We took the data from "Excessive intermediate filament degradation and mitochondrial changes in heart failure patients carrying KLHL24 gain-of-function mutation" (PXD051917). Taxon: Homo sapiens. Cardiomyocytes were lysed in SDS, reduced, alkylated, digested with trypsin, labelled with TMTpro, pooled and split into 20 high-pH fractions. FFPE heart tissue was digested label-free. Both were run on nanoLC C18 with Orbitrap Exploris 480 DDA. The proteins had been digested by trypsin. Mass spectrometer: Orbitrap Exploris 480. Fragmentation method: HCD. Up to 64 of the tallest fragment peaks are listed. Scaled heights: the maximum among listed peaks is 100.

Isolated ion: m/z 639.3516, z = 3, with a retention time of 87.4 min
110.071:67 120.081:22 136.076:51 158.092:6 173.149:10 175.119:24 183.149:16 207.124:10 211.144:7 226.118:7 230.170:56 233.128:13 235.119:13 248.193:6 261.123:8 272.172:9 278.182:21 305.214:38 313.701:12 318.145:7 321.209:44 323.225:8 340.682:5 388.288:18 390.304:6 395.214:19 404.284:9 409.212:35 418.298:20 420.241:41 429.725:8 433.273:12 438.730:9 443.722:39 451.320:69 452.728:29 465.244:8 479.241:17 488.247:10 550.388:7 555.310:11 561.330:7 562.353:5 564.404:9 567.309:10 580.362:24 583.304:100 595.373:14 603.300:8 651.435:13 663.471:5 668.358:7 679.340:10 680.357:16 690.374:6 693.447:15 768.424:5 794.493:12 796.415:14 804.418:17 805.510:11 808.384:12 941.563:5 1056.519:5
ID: (tmtpro)-DYPHSAFTLEK(tmtpro) (prob. 0.99)
Explained intensity: 57%
Bond coverage: 10 of 10
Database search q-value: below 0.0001
Neutral mass: 1915.033 Da
Ions assigned:
m/z 451.320: y1
m/z 580.362: y2
m/z 693.447: y3
m/z 794.493: y4
m/z 941.563: y5
m/z 420.241: b1
m/z 583.304: b2
m/z 680.357: b3
m/z 409.212: b4++
m/z 452.728: b5++
m/z 488.247: b6++
m/z 562.353: y2-H2O
m/z 443.722: b5-H2O++
m/z 479.241: b6-H2O++
m/z 603.300: b8-H2O++
m/z 555.310: a2
m/z 207.124: internal PH-CO
m/z 233.128: internal YP-CO
m/z 235.119: internal PH
m/z 261.123: internal YP
m/z 110.071: imm H
m/z 120.081: imm F
m/z 136.076: imm Y
m/z 305.214: whole tag